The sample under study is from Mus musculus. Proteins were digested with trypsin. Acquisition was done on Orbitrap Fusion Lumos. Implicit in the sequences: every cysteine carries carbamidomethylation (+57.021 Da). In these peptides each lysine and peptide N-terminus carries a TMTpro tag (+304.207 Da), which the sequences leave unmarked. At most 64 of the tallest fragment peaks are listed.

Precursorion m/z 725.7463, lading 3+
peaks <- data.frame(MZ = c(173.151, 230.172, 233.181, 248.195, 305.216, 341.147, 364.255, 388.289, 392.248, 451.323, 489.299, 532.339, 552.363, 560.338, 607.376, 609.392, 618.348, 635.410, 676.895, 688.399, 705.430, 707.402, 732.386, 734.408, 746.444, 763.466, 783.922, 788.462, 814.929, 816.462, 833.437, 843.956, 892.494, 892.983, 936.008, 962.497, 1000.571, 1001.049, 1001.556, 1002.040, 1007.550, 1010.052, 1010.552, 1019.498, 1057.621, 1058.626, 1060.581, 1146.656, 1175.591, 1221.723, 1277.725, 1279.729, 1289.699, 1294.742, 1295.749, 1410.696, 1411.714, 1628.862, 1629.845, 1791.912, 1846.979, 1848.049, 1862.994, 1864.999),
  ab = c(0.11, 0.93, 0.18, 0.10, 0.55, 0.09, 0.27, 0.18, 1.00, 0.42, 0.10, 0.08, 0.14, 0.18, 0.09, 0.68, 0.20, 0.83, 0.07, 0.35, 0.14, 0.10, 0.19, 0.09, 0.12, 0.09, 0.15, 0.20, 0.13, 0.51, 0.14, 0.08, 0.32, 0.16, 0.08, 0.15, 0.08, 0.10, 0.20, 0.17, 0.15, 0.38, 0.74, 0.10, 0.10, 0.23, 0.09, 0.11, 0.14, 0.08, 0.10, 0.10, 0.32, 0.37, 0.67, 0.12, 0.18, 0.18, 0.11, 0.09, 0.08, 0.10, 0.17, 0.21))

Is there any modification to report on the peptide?
No modifications to list.

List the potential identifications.
SPENTEGKDGTK (99%)

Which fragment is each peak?
- 305.216: intact tag
- 341.147: int. PEN
- 364.255: a1+
- 392.248: b1+
- 451.323: y1+
- 489.299: b2+
- 552.363: y2+
- 607.376: y6++
- 609.392: y3+
- 618.348: b3+
- 707.402: y4-NH3+
- 732.386: b4+
- 734.408: int. EGKD
- 783.922: b9++
- 833.437: b5+
- 843.956: y10++
- 892.494: y11++
- 1019.498: b7+